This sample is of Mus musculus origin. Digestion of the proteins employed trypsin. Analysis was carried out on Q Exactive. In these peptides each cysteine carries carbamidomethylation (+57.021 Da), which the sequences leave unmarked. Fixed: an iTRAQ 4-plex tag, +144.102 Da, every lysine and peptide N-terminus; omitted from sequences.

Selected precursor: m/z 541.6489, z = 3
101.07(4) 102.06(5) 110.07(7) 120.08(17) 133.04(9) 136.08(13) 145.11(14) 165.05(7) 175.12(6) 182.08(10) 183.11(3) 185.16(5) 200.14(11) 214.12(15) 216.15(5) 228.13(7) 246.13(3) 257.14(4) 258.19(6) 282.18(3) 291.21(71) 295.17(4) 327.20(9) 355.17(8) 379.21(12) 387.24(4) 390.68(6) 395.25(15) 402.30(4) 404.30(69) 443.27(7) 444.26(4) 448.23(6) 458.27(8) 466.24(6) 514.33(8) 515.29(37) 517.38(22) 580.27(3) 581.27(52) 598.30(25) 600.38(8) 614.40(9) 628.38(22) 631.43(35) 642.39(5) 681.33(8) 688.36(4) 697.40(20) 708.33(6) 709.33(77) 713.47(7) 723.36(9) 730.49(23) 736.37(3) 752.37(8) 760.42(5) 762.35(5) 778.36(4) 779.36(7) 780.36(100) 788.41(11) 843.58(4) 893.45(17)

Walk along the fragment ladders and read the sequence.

Neutral precursor mass: 1621.925 Da, from m/z 541.6489 at charge 3+.

y series | from C-terminus | start H2O + H+ (19.018):
y1 291.21: +272.19 = K(+144.10)
y2 404.30: +113.09 = L/I
y3 517.38: +113.08 = L/I
y4 631.43: +114.05 = N
y5 730.49: +99.06 = V
y6 843.58: +113.09 = L/I
Taking the last y ion from MH+ leaves 779.35 = an unread stretch

b series, reading in from the N-terminus, initial value a proton (1.007):
b1 216.15: +215.14 = A with the terminal +144.10
b2 379.21: +163.06 = Y
b3 466.24: +87.03 = S
b4 581.27: +115.03 = D
b5 709.33: +128.06 = Q
b6 780.36: +71.03 = A
b7 893.45: +113.09 = L/I

Peptide matched to the spectrum: AYSDQAIVNLLK, computed mass 1621.928 Da. The steps do not tell L from I, so the letters chosen there are not shown by the ladders.

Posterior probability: 99%
Fragment ions:
* 101.07 = imm. Q
* 136.08 = imm. Y
* 145.11 = whole tag
* 200.14 = int. NL-CO
* 214.12 = int. VN
* 216.15 = b(1)
* 228.13 = int. NL
* 291.21 = y(1)
* 327.20 = int. IVN
* 379.21 = b(2)
* 404.30 = y(2)
* 448.23 = b(3)-H2O
* 466.24 = b(3)
* 517.38 = y(3)
* 581.27 = b(4)
* 614.40 = y(4)-NH3
* 631.43 = y(4)
* 681.33 = a(5)
* 709.33 = b(5)
* 713.47 = y(5)-NH3
* 730.49 = y(5)
* 752.37 = a(6)
* 762.35 = b(6)-H2O
* 780.36 = b(6)
* 843.58 = y(6)
* 893.45 = b(7)